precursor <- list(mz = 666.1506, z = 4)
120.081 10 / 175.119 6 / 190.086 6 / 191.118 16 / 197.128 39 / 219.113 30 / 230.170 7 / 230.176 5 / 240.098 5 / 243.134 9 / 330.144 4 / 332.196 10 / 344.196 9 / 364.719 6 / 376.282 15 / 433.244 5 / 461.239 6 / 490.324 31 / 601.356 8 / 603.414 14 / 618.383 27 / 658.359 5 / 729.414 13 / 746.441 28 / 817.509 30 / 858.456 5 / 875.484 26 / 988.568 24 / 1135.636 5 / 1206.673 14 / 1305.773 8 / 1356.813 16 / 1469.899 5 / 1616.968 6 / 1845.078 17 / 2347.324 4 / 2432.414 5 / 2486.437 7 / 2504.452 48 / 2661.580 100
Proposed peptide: [+229.1629]-EAEVLLK[+229.1629]DLFLDVDK[+229.1629]AR (90%)
Calculated mass: 2660.5721 Da
Bond coverage: 7 of 16
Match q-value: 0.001
Matched peaks: 120.081 immonium F; 175.119 y1; 230.170 cleaved tag; 603.414 y3; 658.359 b4; 817.509 y5; 1305.773 y9; 1356.813 b8; 1469.899 b9; 1616.968 b10; 1845.078 b12; 2661.580 prec

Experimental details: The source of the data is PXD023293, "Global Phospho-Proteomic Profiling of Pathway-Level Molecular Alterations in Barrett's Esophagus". Taxonomy: Homo sapiens. Experimental condition: material: esophageal biopsy; multiplexed: Barrett's esophagus, paired adjacent normal and non-Barrett's control biopsies. Peptides were produced with trypsin as the protease. Spectra from Q Exactive HF-X. Peaks come from MaxQuant's processed lists, in which most multiply charged fragments are given as 1+.